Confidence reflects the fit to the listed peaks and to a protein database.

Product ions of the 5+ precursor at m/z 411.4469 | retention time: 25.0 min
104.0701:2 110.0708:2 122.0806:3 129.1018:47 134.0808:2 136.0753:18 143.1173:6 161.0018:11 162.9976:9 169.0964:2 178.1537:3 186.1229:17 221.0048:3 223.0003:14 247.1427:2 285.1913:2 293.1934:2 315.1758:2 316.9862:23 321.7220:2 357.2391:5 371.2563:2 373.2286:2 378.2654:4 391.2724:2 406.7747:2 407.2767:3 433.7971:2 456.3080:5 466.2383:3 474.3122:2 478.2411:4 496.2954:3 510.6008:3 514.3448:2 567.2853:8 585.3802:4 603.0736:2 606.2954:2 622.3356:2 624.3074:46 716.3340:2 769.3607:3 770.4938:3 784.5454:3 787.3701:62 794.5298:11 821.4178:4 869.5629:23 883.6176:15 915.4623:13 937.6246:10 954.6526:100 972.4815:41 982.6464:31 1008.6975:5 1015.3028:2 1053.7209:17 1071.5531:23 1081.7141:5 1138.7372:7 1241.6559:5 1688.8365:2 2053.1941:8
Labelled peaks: {"y4": 466.2383, "y5 +T": 567.2853, "y6 +G": 624.3074, "y7 +Y": 787.3701, "y8 +K": 915.4623, "y9 +G": 972.4815, "y10 +V": 1071.5531, "y12 +GI": 1241.6559, "b5": 585.3802, "b5^2": 293.1934, "b6^2 +K": 357.2391, "b7^2 +V": 406.7747, "b8 +G": 869.5629, "b9 +I": 982.6464, "b10 +V": 1081.7141, "b11 +G": 1138.7372, "y6-H2O": 606.2954, "y7-H2O": 769.3607, "b7-H2O": 794.5298, "a9": 954.6526, "a10": 1053.7209, "parent": 2053.1941, "int. GK": 186.1229, "int. KVG": 285.1913, "int. GTR": 315.1758, "int. YGTR": 478.2411, "int. KRTK": 514.3448, "Y immonium": 136.0753}
Best candidate: AKRTKKVGIVGKYGTRYGA [confident, 98%]
Chemical formula: C92H157N29O24
Calculated mass: 2052.1956 Da
Error: +1.2 ppm
Share of listed intensity explained: 69%
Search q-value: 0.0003
Neutral mass: 2052.198 Da
Stretches of unproven order: A1-K5, R16-A19

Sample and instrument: In terms of species, the sample is from Bos taurus. The peptides were not produced by a protease digestion step.